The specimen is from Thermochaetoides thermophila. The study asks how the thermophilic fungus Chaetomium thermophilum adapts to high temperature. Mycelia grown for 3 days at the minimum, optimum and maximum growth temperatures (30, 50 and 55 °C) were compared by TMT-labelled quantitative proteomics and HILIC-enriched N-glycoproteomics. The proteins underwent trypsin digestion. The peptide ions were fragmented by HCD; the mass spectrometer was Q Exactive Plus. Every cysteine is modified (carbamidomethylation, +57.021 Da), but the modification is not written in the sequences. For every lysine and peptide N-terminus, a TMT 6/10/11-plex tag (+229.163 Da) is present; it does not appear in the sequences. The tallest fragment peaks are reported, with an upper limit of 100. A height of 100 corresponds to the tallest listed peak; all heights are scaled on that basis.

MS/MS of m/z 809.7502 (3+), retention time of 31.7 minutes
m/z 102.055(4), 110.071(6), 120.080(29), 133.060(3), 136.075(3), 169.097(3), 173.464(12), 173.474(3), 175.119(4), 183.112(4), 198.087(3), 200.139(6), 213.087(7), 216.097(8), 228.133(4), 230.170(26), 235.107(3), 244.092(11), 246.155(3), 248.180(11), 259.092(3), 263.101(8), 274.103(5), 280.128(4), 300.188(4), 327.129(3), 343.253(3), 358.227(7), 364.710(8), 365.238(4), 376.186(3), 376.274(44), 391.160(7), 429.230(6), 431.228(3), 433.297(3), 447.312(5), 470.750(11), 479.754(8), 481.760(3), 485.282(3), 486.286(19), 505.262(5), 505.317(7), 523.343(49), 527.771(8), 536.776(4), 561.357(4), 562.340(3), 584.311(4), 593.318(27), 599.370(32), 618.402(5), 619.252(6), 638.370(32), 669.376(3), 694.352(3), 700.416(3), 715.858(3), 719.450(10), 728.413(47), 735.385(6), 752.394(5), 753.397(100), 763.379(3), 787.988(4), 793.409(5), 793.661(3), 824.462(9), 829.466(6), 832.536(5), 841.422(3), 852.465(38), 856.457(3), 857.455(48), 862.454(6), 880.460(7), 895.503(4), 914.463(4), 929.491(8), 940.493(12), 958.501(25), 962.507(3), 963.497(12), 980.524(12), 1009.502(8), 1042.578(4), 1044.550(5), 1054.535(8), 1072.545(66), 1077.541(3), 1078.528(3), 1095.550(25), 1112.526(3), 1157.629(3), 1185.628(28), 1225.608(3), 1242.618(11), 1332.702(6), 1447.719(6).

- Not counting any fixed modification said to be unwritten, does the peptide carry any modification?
  No modification to report.

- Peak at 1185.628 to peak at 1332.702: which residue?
  The two peaks differ by 147.074; this matches phenylalanine (F), residue mass 147.068.

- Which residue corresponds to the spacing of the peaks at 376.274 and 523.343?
  gap=147.069; residue=phenylalanine (F); residue mass=147.068

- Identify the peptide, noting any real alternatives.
  1) QQLEETNLFDQVDDFK (prob. 0.99)

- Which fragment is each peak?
  Imm-E = 102.06; Imm-F = 120.08; int. TN-H2O = 198.09; int. NL-CO = 200.14; int. TN = 216.10; int. NL = 228.13; tag ion = 230.17; int. FD-CO = 235.11; int. DQ = 244.09; int. EE = 259.09; int. FD = 263.10; b1 = 358.23; int. LFD = 376.19; y1 = 376.27; int. FDQ = 391.16; y6-H2O 2+ = 481.76; b2 = 486.29; y2 = 523.34; b3 = 599.37; y3 = 638.37; a4 = 700.42; b4 = 728.41; y4-H2O = 735.39; y4 = 753.40; y12-H2O 2+ = 841.42; y5 = 852.47; b5 = 857.46; b6-H2O = 940.49; b6 = 958.50; y6-H2O = 962.51; y6-NH3 = 963.50; y6 = 980.52; a7 = 1044.55; b7-H2O = 1054.54; b7 = 1072.55; y7-H2O = 1077.54; y7-NH3 = 1078.53; y7 = 1095.55; a8 = 1157.63; b8 = 1185.63; y8 = 1242.62; b9 = 1332.70; b10 = 1447.72